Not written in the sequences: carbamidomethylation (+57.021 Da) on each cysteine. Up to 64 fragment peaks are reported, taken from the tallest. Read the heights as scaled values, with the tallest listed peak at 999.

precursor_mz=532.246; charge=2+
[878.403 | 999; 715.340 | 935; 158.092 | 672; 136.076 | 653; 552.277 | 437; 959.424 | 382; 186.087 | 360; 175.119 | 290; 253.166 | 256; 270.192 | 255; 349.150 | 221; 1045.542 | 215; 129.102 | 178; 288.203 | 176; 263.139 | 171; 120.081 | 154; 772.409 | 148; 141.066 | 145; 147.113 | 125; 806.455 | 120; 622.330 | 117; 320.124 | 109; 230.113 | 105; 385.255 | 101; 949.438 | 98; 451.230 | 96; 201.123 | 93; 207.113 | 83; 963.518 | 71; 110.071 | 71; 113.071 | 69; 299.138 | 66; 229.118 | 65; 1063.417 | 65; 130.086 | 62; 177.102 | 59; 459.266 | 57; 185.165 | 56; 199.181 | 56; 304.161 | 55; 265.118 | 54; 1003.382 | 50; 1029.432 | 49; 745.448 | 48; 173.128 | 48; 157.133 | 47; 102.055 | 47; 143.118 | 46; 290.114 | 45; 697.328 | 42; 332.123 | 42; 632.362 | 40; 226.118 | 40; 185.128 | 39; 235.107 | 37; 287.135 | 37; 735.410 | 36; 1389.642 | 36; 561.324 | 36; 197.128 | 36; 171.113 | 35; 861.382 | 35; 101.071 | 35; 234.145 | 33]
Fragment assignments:
immonium E: 102.055
immonium F: 120.081
immonium Y: 136.076
a2+: 158.092
y1+: 175.119
b2+: 186.087
int. AY-CO: 207.113
int. AY: 235.107
int. YT: 265.118
y2-NH3+: 287.135
y2+: 304.161
b3-NH3+: 332.123
b3+: 349.150
y3+: 451.230
y4+: 552.277
y5-H2O+: 697.328
y5+: 715.340
y6-NH3+: 861.382
y6+: 878.403
y7+: 949.438
ID: NAYYTFER
Estimated confidence: 99%
Matched intensity: 57%
Precursor neutral mass: 1062.477 Da
Order not shown by the fragments: none

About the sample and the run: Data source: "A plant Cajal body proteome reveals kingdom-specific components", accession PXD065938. Organism of origin: Nicotiana benthamiana. The protease here was trypsin. Peaks come from MaxQuant's processed lists, in which most multiply charged fragments are given as 1+.